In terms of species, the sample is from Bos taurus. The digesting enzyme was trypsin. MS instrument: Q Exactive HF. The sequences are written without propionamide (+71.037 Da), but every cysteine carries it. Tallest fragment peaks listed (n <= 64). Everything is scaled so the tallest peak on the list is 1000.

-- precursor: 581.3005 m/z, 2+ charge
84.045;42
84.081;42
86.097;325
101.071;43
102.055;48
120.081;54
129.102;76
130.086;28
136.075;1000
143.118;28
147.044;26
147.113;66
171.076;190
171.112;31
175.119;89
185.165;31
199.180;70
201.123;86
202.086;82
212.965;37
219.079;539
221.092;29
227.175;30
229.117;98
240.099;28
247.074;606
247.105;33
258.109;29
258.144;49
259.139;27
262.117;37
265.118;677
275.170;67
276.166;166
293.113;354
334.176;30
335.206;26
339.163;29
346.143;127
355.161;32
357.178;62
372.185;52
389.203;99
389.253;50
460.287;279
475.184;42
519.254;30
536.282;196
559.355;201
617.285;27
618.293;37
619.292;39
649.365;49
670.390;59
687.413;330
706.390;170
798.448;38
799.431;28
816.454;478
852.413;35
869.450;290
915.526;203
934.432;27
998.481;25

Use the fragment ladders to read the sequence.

The precursor's neutral mass is 1160.586 Da, given m/z 581.3005 and charge 2+.

The y-ion series, read from the C-terminus, with a start of 19.018 (water plus a proton):
y1 175.119: +156.101 = R
y2 276.166: +101.047 = T
y3 389.253: +113.087 = L/I
y4 460.287: +71.034 = A
y5 559.355: +99.068 = V
y6 687.413: +128.058 = Q
y7 816.454: +129.041 = E
y8 915.526: +99.072 = V
From the last y ion to the intact peptide (MH+): 246.07 = a gap that fits D + M (order open)

For the b series, read from the N-terminus and start from a proton (1.007):
b2 247.074: +246.067 = a gap that fits D + M (order open)
b3 346.143: +99.069 = V
b4 475.184: +129.041 = E

That gives <gap 246.067>VEQVALTR; these steps do not settle the rest. Read L as L or I.

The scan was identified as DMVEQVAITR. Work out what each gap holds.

DM weighs 246.067, for the gap of 246.067.
Whole peptide: calculated 1160.586 Da, measured 1160.586.

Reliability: firm
Peaks accounted for:
immonium E-H2O 84.05
immonium L/I 86.10
immonium Q 101.07
immonium E 102.06
internal VA-CO 143.12
internal VA 171.11
y1 175.12
internal VE-CO 201.12
a2 219.08
internal VE 229.12
internal EQ-H2O 240.10
b2 247.07
internal EQ 258.11
y2-NH3 259.14
y2 276.17
y6-H2O++ 335.21
internal VEQ-H2O 339.16
b3 346.14
internal VEQ 357.18
y3 389.25
y4 460.29
b4 475.18
y5 559.36
y6-NH3 670.39
y6 687.41
y7-H2O 798.45
y7-NH3 799.43
y7 816.45
y8 915.53
Probably mixed in: YEYGIFNQK, 2+, precursor 581.28. Ions: y1 147.11, y2 275.17, b2 293.11, y4 536.28, y5 649.37, y6 706.39, y7 869.45